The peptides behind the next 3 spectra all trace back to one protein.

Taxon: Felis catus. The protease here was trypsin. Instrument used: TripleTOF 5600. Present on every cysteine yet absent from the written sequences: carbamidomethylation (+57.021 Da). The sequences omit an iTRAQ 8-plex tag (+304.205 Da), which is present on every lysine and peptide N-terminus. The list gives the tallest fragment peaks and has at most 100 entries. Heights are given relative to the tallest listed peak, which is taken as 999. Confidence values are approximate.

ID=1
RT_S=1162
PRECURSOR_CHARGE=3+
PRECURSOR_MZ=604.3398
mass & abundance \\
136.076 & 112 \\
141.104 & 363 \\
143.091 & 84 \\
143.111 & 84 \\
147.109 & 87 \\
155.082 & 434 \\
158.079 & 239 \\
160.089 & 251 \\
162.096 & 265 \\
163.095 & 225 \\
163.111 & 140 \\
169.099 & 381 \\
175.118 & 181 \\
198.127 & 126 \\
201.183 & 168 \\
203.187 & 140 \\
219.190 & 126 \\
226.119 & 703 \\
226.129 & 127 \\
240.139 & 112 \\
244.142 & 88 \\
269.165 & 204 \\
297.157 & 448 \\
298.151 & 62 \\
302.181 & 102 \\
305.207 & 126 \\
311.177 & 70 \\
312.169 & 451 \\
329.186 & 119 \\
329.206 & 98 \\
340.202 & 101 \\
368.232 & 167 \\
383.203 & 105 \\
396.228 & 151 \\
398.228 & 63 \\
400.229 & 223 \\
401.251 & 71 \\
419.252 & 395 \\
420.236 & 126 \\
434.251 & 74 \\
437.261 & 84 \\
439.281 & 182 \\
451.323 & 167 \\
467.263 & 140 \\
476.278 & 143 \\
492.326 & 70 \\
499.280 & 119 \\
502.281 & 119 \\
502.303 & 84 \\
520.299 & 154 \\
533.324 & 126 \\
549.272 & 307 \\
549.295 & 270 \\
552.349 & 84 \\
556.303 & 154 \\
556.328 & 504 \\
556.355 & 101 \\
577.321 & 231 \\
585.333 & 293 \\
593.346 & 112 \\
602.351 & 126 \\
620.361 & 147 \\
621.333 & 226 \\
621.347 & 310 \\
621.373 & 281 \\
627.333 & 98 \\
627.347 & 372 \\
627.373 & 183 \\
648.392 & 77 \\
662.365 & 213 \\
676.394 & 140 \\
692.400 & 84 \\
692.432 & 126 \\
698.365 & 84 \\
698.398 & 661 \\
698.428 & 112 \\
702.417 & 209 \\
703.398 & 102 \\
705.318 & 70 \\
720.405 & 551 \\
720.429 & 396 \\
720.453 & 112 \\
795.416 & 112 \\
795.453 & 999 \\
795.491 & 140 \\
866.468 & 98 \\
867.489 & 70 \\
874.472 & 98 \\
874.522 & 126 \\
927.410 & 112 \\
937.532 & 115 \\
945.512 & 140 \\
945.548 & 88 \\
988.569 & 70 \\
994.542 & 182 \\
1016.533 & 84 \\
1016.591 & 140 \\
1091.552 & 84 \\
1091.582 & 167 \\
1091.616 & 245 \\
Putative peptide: NTTVPGAAPAAGVAPGR, firm, 99%
Annotated peaks: y1 175.118; int(PGA) 226.119; int(PGAA) 297.157; y3-NH3 312.169; y4-NH3 383.203; y9(2+) 398.228; y4 400.229; b1 419.252; int(PAAGVA) 467.263; b2 520.299; y6 556.328; a3 593.346; b3 621.347; y7 627.347; y8 698.398; b4-H2O 702.417; b4-NH3 703.398; b4 720.429; y9 795.453; y10 866.468; y11 937.532; b7 945.548; y12 994.542; y13 1091.582

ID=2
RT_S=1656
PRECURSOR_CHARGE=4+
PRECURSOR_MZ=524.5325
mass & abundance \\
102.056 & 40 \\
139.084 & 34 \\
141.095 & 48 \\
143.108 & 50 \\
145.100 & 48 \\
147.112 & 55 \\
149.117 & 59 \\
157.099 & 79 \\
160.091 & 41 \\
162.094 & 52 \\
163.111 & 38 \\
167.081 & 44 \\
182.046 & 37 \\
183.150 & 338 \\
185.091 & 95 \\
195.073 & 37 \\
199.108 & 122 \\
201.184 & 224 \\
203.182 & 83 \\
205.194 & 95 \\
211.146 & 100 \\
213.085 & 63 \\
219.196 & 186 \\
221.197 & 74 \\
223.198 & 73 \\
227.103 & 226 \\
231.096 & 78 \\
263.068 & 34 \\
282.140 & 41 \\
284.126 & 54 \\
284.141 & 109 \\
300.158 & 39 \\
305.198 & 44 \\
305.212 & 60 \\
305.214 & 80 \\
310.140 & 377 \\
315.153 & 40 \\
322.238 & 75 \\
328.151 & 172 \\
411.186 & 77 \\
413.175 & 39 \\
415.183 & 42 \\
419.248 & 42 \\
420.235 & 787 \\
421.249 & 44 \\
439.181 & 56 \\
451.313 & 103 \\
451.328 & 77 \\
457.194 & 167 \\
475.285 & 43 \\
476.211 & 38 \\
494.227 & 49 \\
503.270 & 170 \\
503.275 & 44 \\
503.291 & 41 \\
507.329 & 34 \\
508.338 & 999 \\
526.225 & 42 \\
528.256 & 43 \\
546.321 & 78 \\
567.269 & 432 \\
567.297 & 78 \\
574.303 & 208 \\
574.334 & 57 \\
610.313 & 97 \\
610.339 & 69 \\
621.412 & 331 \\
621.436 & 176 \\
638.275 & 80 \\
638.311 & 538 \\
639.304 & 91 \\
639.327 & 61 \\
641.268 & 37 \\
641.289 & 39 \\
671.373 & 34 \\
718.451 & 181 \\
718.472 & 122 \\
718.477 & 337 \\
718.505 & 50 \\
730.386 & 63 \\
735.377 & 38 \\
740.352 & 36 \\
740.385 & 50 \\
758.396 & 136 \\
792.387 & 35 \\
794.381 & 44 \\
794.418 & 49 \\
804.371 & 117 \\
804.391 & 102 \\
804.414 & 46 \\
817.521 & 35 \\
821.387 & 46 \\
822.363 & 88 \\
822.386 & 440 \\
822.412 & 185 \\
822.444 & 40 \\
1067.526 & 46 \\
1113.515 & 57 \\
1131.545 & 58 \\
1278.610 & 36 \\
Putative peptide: DM[Oxidation]APSPETEVPLGK, firm, 99%
Annotated peaks: int(PSP) 282.140; int(PSPE) 411.186; b1 420.235; y1 451.313; b2-CH4SO 503.270; y2 508.338; b2 567.269; a3 610.313; y3 621.412; b3 638.311; int(PSPETE) 641.268; y4 718.477; b4 735.377; b5-CH4SO 758.396; b5-H2O 804.391; y5 817.521; b5 822.386; b8-H2O 1131.545

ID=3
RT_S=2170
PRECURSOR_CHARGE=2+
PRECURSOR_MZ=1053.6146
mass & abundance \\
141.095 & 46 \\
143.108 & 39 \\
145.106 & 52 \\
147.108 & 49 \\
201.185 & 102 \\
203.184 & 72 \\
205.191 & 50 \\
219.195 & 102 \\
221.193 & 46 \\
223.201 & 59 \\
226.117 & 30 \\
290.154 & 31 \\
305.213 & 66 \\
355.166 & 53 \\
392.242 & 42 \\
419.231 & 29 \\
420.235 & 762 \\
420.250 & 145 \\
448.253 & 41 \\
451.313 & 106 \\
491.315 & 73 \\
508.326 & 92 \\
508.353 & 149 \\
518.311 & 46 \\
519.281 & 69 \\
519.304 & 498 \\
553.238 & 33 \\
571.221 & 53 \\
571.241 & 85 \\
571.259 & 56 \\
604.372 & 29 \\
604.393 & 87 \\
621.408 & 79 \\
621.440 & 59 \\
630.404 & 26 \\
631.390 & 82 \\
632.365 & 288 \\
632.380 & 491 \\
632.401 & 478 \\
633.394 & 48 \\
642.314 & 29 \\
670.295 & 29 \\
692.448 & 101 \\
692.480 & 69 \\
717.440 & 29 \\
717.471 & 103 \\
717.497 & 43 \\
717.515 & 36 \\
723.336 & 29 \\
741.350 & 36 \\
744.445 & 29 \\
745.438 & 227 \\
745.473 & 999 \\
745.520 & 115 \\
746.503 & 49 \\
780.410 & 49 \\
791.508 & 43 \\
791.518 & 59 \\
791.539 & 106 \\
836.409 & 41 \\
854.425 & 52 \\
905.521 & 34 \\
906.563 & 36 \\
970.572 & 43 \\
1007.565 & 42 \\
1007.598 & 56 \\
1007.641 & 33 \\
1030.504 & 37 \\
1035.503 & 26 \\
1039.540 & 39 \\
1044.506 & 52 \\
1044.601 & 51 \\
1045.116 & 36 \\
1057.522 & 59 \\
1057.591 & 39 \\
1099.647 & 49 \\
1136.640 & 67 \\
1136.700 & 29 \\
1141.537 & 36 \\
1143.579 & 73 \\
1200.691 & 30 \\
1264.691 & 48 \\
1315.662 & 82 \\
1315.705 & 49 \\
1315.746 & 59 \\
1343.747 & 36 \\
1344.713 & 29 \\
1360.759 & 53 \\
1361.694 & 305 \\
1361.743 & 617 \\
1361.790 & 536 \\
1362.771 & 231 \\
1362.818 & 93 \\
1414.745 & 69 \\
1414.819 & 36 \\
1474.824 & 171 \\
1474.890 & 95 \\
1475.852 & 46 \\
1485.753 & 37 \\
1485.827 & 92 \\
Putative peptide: DVLLPQETDVALGK, firm, 99%
Annotated peaks: int(PQ) 226.117; tag ion 305.213; a1 392.242; b1 420.235; y1 451.313; a2 491.315; b2 519.304; a3 604.393; y3 621.408; b3 632.401; y4 692.448; b4 745.473; y5 791.539; y6 906.563; b6 970.572; y7 1007.598; prec-H2O(2+) 1044.601; prec-NH3(2+) 1045.116; b7 1099.647; y8 1136.640; b8 1200.691; y9 1264.691; b9 1315.705; y10-H2O 1343.747; y10-NH3 1344.713; y10 1361.743; b10 1414.745; y11 1474.824; b11 1485.827

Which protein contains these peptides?
Microtubule-associated protein (MAP4, A0ABI8AQJ9).